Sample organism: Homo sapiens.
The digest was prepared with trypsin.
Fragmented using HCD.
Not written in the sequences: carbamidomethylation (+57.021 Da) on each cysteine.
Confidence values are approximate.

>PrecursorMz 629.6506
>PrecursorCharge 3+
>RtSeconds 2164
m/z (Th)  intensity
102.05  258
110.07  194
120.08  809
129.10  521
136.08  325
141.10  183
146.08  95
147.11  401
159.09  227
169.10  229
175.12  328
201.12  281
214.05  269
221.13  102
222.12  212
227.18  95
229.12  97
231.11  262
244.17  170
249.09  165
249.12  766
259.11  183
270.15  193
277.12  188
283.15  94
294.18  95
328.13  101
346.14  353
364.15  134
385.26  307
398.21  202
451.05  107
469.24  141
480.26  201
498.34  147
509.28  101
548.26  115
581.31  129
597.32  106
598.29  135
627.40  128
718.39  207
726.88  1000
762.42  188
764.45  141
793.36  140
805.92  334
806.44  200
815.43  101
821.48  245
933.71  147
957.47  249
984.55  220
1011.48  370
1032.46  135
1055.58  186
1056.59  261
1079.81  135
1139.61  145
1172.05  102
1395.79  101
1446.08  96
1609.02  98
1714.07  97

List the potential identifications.
- [+42.0106]-SFSAPATQAYGHEIPLR: 99%

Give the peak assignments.
102.05,a_1
110.07,immonium H
120.08,immonium F
136.08,immonium Y
141.10,internal AP-CO
169.10,internal AP
175.12,y_1
249.12,a_2
259.11,b_2-H2O
270.15,internal PAT
277.12,b_2
346.14,b_3-H2O
364.15,b_3
385.26,y_3
398.21,internal PATQ
469.24,internal PATQA
498.34,y_4
627.40,y_5
726.88,y_13++
762.42,y_14++
764.45,y_6
805.92,y_15++
821.48,y_7
984.55,y_8
1055.58,y_9

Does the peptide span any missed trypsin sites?
There are none.